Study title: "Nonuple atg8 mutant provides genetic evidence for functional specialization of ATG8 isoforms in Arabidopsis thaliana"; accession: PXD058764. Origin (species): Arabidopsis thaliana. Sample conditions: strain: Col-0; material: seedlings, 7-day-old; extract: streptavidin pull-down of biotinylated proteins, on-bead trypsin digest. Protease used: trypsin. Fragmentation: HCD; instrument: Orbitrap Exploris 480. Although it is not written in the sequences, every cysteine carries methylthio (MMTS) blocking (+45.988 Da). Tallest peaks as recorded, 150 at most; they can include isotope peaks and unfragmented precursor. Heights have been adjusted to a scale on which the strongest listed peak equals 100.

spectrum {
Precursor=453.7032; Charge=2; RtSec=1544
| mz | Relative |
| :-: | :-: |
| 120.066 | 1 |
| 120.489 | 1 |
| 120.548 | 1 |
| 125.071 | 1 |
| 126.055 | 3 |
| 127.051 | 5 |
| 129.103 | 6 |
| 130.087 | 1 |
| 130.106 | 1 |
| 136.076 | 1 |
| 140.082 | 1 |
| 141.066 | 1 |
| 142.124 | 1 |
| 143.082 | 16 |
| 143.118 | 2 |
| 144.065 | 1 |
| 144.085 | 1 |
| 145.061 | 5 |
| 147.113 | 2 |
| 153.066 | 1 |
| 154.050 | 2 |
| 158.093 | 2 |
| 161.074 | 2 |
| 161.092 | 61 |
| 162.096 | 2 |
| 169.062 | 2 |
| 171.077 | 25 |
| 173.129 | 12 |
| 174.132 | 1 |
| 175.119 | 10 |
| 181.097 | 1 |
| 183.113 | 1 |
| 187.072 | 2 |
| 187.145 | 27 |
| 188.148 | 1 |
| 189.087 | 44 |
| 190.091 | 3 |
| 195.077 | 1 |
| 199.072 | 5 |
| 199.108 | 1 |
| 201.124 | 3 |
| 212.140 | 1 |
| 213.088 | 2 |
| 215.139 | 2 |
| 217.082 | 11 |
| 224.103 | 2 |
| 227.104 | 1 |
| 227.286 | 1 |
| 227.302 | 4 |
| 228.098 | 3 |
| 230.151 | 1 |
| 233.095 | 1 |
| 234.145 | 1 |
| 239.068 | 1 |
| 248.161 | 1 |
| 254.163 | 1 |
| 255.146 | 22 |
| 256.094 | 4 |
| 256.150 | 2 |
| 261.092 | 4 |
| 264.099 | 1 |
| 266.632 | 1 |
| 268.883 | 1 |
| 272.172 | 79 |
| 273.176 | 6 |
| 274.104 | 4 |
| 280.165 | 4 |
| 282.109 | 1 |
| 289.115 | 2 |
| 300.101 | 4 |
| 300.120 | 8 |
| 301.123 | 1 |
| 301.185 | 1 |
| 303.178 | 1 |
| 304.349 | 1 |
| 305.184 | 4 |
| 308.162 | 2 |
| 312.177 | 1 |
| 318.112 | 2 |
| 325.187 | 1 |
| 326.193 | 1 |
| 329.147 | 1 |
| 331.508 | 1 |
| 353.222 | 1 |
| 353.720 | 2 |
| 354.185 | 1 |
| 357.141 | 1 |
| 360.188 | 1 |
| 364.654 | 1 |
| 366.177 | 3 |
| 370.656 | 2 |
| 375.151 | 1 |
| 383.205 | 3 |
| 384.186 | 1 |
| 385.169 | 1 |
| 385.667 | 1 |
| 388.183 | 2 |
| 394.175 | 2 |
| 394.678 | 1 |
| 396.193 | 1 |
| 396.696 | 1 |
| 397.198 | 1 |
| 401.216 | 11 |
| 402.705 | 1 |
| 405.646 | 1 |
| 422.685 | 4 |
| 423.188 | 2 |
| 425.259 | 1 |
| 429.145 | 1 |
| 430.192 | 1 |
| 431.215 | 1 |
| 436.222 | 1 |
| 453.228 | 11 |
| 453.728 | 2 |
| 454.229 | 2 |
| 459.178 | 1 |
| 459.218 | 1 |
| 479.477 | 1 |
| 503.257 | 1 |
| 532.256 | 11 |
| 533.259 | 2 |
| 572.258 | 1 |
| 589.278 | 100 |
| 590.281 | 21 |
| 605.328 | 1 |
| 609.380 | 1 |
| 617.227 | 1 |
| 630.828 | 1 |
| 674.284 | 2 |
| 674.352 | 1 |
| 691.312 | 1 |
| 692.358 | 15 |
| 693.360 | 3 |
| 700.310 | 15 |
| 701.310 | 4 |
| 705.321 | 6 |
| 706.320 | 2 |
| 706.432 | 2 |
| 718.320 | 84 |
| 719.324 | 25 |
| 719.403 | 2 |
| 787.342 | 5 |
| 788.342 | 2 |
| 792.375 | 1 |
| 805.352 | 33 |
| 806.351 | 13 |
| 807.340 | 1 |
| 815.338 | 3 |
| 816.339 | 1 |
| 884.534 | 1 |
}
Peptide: TSEGMEPR - 0.99
Formula: C35H59N11O15S
Error: +0.6 ppm
Backbone bonds with an ion: 7 of 7
Neutral mass: 905.392 Da
Peak identities: 589.28: y5, 718.32: y6, 272.17: y2, 161.09: a2, 189.09: b2, 805.35: y7, 171.08: b2-H2O, 719.32: y6 13C, 255.15: y2-NH3, 590.28: y5 13C, 700.31: y6-H2O, 806.35: y7 13C, 401.22: y3, 532.26: y4, 217.08: int(SE), 175.12: y1, 300.12: b3-H2O, 273.18: y2 13C, 199.07: int(SE-H2O), 787.34: y7-H2O, 274.10: int(SEG), 300.10: int(EGM-H2O), 261.09: int(ME), 701.31: y6-H2O 13C, 256.09: int(SEG-H2O), 383.21: y3-H2O, 190.09: b2 13C, 788.34: y7-H2O 13C, 394.18: y7-H2O^2, 533.26: y4 13C, 318.11: int(EGM), 158.09: y1-NH3, 162.10: a2 13C, 187.07: int(EG), 169.06: int(EG-H2O), 256.15: y2-NH3 13C, 357.14: b4-H2O, 233.10: int(ME-CO), 254.16: y2-H2O, 375.15: b4, 266.63: y4^2, 227.10: int(EP), 301.12: b3-H2O 13C, 394.68: y7-H2O^2 13C, 199.11: int(EP-CO), 617.23: b6-H2O, 384.19: y3-NH3